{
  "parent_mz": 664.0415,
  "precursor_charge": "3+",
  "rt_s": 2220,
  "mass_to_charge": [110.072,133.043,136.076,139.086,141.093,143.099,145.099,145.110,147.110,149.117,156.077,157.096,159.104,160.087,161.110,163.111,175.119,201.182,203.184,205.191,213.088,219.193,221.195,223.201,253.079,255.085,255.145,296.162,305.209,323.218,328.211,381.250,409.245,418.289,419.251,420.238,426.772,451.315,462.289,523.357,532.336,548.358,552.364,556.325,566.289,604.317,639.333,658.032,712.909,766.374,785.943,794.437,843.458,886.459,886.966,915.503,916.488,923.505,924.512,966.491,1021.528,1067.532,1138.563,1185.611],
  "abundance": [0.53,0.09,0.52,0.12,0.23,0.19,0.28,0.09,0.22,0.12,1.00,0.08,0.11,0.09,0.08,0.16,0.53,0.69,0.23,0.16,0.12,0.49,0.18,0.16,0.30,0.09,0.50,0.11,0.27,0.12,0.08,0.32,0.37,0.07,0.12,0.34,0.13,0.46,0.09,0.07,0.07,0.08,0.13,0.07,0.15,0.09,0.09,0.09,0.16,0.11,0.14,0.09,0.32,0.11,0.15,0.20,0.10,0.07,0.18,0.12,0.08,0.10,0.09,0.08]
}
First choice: (itraq8)-DK(itraq8)ATSLAEYVER (99%)
PTMs: an iTRAQ 8-plex tag on the N-terminus and an iTRAQ 8-plex tag on K2; Chemical formula: C73[13C]14H144N22[15N]2O28; Precursor mass error: +1.7 ppm; Matched intensity: 23%
Labelled peaks: 175.119 (y(1)); 136.076 (imm Y); 420.238 (b(1)); 305.209 (cleaved tag); 712.909 (b(8)²⁺); 566.289 (y(4)); 785.943 (y(11)²⁺); 426.772 (b(2)²⁺); 966.491 (y(8)); 766.374 (y(6)); 1067.532 (y(9)); 462.289 (b(3)²⁺); 658.032 (prec-H2O³⁺); 794.437 (b(9)²⁺); 1138.563 (y(10)); 556.325 (b(5)²⁺)

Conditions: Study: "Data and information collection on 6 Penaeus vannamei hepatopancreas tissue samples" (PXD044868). Biological source: Penaeus vannamei. Enzyme used for proteolysis: trypsin. Acquired on Q Exactive HF.